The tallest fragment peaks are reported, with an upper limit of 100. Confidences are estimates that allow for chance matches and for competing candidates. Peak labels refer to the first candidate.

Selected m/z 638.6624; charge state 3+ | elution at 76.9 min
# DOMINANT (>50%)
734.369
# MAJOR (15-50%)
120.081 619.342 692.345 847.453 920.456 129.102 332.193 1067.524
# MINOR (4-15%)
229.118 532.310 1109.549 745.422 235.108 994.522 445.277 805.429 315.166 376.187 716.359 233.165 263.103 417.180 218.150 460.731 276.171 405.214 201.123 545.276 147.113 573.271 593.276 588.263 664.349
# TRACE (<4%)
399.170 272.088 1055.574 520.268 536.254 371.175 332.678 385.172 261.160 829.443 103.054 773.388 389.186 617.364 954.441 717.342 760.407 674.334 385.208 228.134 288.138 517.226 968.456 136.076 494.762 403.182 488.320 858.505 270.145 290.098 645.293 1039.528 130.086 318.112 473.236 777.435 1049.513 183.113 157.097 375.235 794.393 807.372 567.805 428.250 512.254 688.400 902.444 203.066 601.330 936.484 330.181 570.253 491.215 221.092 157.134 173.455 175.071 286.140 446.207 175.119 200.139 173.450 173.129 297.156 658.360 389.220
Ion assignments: Imm-F at 120.08, y1-H2O at 129.10, y1-NH3 at 130.09, y1 at 147.11, int GV at 157.10, int SS at 175.07, y2-H2O at 200.14, y2-NH3 at 201.12, int DS at 203.07, y2 at 218.15, int LN at 228.13, int ID at 229.12, int FL-CO at 233.17, int DF-CO at 235.11, int FL at 261.16, int DF at 263.10, int DSS-H2O at 272.09, b2 at 276.17, b5-H2O++ at 288.14, int DSS at 290.10, y3-NH3 at 315.17, int EMG at 318.11, y3 at 332.19, int KEM-H2O at 371.18, int IDF at 376.19, int GVID at 385.21, int KEM at 389.19, int LDSS at 403.18, b3 at 405.21, int EMGV at 417.18, y4-NH3 at 428.25, y4 at 445.28, int KEMG at 446.21, b8++ at 460.73, int DFLD at 491.22, y5 at 532.31, b4 at 536.25, b5 at 593.28, y6-H2O at 601.33, y6 at 619.34, a6 at 664.35, b6-H2O at 674.33, b6 at 692.35, y7-H2O at 716.36, y7-NH3 at 717.34, y7 at 734.37, a7 at 777.44, b7 at 805.43, y8-H2O at 829.44, y8 at 847.45, b8-H2O at 902.44, b8 at 920.46, y9 at 994.52, a9 at 1039.53, b9-H2O at 1049.51, b9 at 1067.52, y10 at 1109.55
ID: FKEMGVIDFLDSSLNAK, near certain
PTMs: none
Elemental formula: C86H136N20O27S
Calculated mass: 1912.9605 Da
Matched intensity: 84%
Cleavages seen: 15 of 16
Protein match: RND efflux system, periplasmic fusion protein CmeA (SMUL_0829, A0AA86AM20)
Protein's organism: Sulfurospirillum multivorans
Observed mass: 1912.965 Da

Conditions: Species in the dataset: Sulfurospirillum multivorans and Sulfurospirillum cavolei NBRC 109482. Sample details: material: cells; extract: crude extract, short SDS gel cleanup. The sample was digested using trypsin. Data were collected with HCD fragmentation on Orbitrap Fusion.